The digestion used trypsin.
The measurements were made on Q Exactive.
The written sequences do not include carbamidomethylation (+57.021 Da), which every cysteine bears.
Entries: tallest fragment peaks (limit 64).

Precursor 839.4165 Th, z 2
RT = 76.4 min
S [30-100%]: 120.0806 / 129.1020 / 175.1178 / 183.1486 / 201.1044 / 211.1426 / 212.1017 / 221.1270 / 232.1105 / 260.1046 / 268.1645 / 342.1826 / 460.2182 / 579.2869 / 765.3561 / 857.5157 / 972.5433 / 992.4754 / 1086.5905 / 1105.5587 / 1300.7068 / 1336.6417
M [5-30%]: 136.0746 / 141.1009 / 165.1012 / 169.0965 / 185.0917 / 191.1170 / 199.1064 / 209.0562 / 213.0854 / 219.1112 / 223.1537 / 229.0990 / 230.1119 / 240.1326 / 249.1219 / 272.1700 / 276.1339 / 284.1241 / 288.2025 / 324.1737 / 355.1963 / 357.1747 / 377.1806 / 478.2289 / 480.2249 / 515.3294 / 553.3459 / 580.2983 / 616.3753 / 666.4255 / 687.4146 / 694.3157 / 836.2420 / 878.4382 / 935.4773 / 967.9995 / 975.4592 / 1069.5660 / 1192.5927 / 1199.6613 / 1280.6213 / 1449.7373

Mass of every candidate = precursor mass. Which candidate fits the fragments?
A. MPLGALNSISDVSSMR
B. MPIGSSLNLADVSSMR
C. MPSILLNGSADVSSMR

Selected: B, MPIGSSLNLADVSSMR.

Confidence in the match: 99%
Assigned peaks: 175.1178 (y1); 480.2249 (y4); 579.2869 (y5); 694.3157 (y6); 765.3561 (y7); 878.4382 (y8); 992.4754 (y9); 1105.5587 (y10); 1192.5927 (y11); 1336.6417 (y13); 1449.7373 (y14); 229.0990 (b2); 342.1826 (b3); 975.4592 (y9-NH3); 324.1737 (b3-H2O); 201.1044 (a2); 268.1645 (internal-PIG); 355.1963 (internal-PIGS)